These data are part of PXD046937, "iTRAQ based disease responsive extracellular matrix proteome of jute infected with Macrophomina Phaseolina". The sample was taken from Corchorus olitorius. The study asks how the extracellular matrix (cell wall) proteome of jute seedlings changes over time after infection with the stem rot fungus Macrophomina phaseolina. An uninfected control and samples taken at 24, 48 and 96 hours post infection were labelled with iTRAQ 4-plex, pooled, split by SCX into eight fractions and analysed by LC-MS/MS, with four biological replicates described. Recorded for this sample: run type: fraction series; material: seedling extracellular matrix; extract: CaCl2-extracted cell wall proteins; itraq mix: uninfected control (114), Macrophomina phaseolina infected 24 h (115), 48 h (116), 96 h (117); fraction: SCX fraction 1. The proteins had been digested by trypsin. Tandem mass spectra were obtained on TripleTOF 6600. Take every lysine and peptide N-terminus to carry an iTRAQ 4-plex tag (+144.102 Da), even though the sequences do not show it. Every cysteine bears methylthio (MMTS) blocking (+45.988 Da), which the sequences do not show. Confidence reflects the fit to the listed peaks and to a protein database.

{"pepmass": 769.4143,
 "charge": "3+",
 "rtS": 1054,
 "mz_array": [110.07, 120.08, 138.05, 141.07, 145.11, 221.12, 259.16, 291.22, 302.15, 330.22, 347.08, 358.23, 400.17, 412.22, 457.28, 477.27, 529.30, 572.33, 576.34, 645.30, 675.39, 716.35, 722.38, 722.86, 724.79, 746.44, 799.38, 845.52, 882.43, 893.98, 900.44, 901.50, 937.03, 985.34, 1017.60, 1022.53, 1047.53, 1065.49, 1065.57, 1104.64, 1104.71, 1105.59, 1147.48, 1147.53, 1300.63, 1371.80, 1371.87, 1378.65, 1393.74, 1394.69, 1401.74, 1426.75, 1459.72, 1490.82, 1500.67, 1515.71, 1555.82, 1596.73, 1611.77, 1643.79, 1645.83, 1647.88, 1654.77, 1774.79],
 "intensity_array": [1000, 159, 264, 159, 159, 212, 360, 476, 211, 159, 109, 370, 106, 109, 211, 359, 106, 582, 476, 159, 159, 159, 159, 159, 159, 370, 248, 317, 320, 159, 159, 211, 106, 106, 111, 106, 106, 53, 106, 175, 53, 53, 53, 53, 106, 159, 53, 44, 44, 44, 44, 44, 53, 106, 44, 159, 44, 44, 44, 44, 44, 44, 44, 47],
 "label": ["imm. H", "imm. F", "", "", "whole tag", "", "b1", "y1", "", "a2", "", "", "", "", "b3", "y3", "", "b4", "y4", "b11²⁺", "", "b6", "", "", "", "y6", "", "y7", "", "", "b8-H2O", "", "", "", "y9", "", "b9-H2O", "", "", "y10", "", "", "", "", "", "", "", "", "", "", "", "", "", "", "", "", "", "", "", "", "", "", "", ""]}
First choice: NVVDGSTTFHSATVAVVGEK (99%)
Mods: only the fixed ones | Elemental formula: C95[13C]6H164N26[15N]2O33 | Mass error: +2.3 ppm | Backbone bonds with an ion: 11 of 19 | Protein match: Pectinesterase (COLO4_30870, A0A1R3H6M7) | Organism: Corchorus olitorius | Neutral mass: 2305.221 Da